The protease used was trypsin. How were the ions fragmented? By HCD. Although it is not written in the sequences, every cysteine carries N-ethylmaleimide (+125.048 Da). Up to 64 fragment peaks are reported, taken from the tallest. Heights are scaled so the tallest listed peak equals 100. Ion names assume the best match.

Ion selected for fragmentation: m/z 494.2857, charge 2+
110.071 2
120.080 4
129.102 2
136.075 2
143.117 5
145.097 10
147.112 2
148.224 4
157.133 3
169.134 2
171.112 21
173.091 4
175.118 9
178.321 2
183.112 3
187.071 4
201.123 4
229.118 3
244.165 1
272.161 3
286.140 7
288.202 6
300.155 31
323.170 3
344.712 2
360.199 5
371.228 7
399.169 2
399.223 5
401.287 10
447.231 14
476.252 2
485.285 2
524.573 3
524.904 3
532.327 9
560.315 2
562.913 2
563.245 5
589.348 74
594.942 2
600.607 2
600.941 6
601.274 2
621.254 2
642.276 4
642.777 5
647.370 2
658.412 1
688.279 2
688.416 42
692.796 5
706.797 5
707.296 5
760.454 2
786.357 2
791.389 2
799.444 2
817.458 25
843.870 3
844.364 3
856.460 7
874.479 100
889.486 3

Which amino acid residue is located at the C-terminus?
Arginine, i.e. R.

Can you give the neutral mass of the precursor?
Using (m/z − 1.00728) × 2, the mass is 986.557 Da.

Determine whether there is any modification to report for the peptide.
Negative.

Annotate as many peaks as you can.
175.12 (y1+), 288.20 (y2+), 401.29 (y3+), 532.33 (y4+), 589.35 (y5+), 688.42 (y6+), 344.71 (y6++), 817.46 (y7+), 874.48 (y8+), 171.11 (b2+), 300.16 (b3+), 399.22 (b4+), 799.44 (y7-H2O+), 143.12 (a2+), 272.16 (a3+), 371.23 (a4+), 485.29 (parent-H2O++), 187.07 (GE internal), 201.12 (EV-CO internal), 229.12 (EV internal), 286.14 (GEV internal)

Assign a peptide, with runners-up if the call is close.
IGEVGMLLR (confident, 99%)